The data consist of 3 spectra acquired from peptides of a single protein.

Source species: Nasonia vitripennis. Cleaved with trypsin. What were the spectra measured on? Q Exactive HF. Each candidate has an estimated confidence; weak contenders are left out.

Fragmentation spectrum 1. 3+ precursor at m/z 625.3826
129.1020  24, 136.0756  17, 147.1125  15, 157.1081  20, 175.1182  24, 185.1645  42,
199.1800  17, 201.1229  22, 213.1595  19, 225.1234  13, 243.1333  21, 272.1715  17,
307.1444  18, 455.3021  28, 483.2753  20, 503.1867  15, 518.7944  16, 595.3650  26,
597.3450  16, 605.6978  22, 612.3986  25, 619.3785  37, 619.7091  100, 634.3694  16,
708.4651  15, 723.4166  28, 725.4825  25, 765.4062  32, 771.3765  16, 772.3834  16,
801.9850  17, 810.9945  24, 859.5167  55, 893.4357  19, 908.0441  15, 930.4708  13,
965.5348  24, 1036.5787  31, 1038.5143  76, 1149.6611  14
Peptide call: RPGLEAVLEALLALRPR
Est. probability: 99%
Could also be: none close
Annotation: 157.1081 is y1-H2O | 175.1182 is y1 | 185.1645 is int VL-CO | 213.1595 is int VL | 225.1234 is int LE-H2O | 243.1333 is int LE | 272.1715 is y2 | 455.3021 is y8(2+) | 483.2753 is b9(2+) | 518.7944 is b10(2+) | 595.3650 is y5-NH3 | 612.3986 is y5 | 619.3785 is p-H2O(3+) | 619.7091 is p-NH3(3+) | 708.4651 is y6-NH3 | 723.4166 is b7 | 725.4825 is y6 | 801.9850 is b15(2+) | 810.9945 is y15(2+) | 859.5167 is y16(2+) | 965.5348 is b9 | 1036.5787 is b10 | 1149.6611 is b11

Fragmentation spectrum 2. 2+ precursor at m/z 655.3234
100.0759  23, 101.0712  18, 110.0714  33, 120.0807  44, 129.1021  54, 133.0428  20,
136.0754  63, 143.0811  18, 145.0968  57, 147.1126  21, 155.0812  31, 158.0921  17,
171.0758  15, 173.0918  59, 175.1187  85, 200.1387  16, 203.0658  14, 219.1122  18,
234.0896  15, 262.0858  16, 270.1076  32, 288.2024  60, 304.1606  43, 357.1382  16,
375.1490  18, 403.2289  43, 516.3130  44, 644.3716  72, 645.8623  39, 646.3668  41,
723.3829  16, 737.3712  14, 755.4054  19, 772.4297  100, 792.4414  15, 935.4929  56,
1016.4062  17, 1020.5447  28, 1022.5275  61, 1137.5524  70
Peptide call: ATDSYQQLVER
Est. probability: 99%
Could also be: none close
Annotation: 101.0712 is immonium Q | 136.0754 is immonium Y | 145.0968 is a2 | 155.0812 is b2-H2O | 158.0921 is y1-NH3 | 173.0918 is b2 | 175.1187 is y1 | 203.0658 is int DS | 270.1076 is b3-H2O | 304.1606 is y2 | 357.1382 is b4-H2O | 375.1490 is b4 | 403.2289 is y3 | 516.3130 is y4 | 644.3716 is y5 | 755.4054 is y6-NH3 | 772.4297 is y6 | 935.4929 is y7 | 1022.5275 is y8 | 1137.5524 is y9

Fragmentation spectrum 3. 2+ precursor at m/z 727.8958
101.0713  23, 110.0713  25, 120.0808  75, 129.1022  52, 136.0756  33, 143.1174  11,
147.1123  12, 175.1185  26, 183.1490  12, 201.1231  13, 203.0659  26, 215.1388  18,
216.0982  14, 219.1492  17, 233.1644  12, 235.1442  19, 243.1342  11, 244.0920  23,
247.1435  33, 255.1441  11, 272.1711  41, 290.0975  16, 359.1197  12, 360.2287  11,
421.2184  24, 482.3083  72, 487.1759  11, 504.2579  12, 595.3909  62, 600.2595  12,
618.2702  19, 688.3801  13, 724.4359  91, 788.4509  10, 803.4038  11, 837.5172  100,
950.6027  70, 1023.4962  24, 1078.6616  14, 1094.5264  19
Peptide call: SDSSQLIELPIPR
Est. probability: 99%
Could also be: none close
Annotation: 101.0713 is immonium Q | 175.1185 is y1 | 203.0659 is b2 | 215.1388 is int IE-CO | 216.0982 is int SQ | 243.1342 is int IE | 255.1441 is y2-NH3 | 272.1711 is y2 | 290.0975 is b3 | 359.1197 is b4-H2O | 482.3083 is y4 | 487.1759 is b5-H2O | 595.3909 is y5 | 600.2595 is b6-H2O | 618.2702 is b6 | 724.4359 is y6 | 837.5172 is y7 | 950.6027 is y8 | 1078.6616 is y9

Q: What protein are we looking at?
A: CHK kinase-like domain-containing protein (100679580, A0A7M7IUA3).

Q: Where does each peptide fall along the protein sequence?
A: SDSSQLIELPIPR (120-132), ATDSYQQLVER (217-227), RPGLEAVLEALLALRPR (239-255).

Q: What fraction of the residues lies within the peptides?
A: They account for 41 of the protein's 423 residues (10%).